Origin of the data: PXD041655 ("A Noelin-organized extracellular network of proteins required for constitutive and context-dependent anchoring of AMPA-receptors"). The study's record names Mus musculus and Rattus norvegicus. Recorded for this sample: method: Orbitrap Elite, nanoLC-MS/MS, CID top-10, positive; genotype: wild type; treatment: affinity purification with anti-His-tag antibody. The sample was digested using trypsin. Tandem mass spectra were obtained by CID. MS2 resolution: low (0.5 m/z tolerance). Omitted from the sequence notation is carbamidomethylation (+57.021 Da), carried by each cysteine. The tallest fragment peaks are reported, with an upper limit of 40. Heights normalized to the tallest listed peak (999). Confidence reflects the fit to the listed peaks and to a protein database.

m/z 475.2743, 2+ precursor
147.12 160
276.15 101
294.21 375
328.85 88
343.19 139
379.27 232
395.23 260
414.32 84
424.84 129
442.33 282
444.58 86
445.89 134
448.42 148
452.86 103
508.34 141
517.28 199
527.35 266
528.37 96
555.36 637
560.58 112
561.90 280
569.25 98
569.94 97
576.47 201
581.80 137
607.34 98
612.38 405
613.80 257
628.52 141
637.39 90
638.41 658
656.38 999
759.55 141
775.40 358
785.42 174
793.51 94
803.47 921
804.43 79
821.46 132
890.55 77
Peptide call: RGEVLTFK (99%)
PTMs: none | Molecular formula: C43H72N12O12 | Monoisotopic mass: 948.5393 Da | Precursor error: -5.5 ppm | Matched intensity: 60% | Bond coverage: 6 of 7 | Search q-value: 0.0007 | Precursor neutral mass: 948.534 Da
Fragment matches:
b6+	656.38
b7+	803.47
b6-H2O+	638.41
b5+	555.36
y2+	294.21
b4+	442.33
a5+	527.35
y3+	395.23
b7-H2O+	785.42
y1+	147.12
y4+	508.34
b3+	343.19
y2-H2O+	276.15
y5+	607.34
y7+	793.51
b6++	328.85
a4+	414.32
b7+ iso1	804.43